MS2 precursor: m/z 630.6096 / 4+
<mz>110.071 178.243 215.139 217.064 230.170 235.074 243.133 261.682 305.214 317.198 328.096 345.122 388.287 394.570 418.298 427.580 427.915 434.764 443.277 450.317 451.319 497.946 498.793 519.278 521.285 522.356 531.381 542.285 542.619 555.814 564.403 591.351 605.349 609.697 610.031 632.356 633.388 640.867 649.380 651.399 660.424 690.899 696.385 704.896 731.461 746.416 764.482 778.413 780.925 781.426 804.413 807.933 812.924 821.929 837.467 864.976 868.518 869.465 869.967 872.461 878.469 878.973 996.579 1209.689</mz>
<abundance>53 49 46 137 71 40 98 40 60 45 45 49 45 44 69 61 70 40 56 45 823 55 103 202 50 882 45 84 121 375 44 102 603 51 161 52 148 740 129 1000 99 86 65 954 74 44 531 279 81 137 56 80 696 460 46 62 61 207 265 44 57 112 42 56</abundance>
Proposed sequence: [TMTpro]-ILEAHQNVAQM[Oxidation]SLIEAK[TMTpro] [very strong, 99%]
Mods: a TMTpro tag on the N-terminus, oxidation on M11 and a TMTpro tag on K17 | Matched intensity: 81% | Cleavages seen: 16 of 16 | Protein: Fermitin family homolog 2 (FERMT2, Q96AC1) | Position in protein: 539-555 | Residues the ladder does not order: none
What each peak is:
- 110.071: immonium H
- 215.139: internal LE-CO
- 217.064: internal M[Oxidation]S-H2O
- 235.074: internal M[Oxidation]S
- 243.133: internal LE
- 261.682: y2++
- 305.214: tag ion
- 317.198: y3-H2O++
- 418.298: b1+
- 434.764: b5++
- 451.319: y1+
- 498.793: b6++
- 522.356: y2+
- 531.381: b2+
- 555.814: b7++
- 605.349: b8++
- 632.356: b9-NH3++
- 633.388: y3-H2O+
- 640.867: b9++
- 651.399: y3+
- 660.424: b3+
- 696.385: b10-NH3++
- 704.896: b10++
- 731.461: b4+
- 764.482: y4+
- 778.413: b11++
- 812.924: b12-H2O++
- 821.929: b12++
- 868.518: b5+
- 869.465: b13-H2O++
- 869.967: b13-H2O++ isotope
- 878.469: b13++
- 878.973: b13++ isotope
- 996.579: b6+
- 1209.689: b8+

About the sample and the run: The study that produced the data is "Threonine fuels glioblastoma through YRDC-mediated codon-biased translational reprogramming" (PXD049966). Taxon: Homo sapiens. The sample: strain: GSC456; material: glioblastoma stem cells; health: glioblastoma; fraction: 04. Digestion of the proteins employed trypsin. The spectra come from Orbitrap Fusion Lumos, and fragmentation was by HCD.